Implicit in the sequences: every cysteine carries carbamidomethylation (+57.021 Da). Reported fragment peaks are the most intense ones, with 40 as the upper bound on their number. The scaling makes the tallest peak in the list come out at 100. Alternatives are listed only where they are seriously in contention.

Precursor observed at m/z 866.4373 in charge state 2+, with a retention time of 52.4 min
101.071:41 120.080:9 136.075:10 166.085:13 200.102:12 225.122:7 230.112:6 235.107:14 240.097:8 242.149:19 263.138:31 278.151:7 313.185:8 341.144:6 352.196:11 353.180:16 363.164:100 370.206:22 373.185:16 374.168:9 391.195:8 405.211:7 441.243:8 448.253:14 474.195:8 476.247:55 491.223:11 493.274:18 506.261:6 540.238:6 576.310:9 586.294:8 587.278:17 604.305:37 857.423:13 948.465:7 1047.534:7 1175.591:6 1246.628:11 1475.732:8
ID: QQTQAQVDEVVDIMK
Reliability: 90%
Modifications: none; Chemical formula: C72H122N20O27S; Calculated mass: 1730.8509 Da; Error: +5.3 ppm; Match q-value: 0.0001; Protein match: Vesicle-associated membrane protein 3-like (LOC116304659, A0A6P8ITE9); Location: 7-21; Measured neutral mass: 1730.860 Da; Peptide ends: one end was not made by the enzyme; Stretches of unproven order: T3-Q4, D8-V11, D12-I13, M14-K15
Annotated peaks: a1 = 101.071 | b2-NH3 = 240.097 | y2 = 278.151 | b3-NH3 = 341.144 | y4 = 506.261 | b5-NH3 = 540.238 | prec-H2O++ = 857.423 | y8 = 948.465 | y9 = 1047.534 | y10 = 1175.591 | y11 = 1246.628 | y13 = 1475.732

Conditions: Source organism: Actinia fragacea. Sample details: extract: SDT buffer protein extract, trypsin digest. The digest was prepared with trypsin. Tandem mass spectra were obtained on Q Exactive HF by means of HCD fragmentation.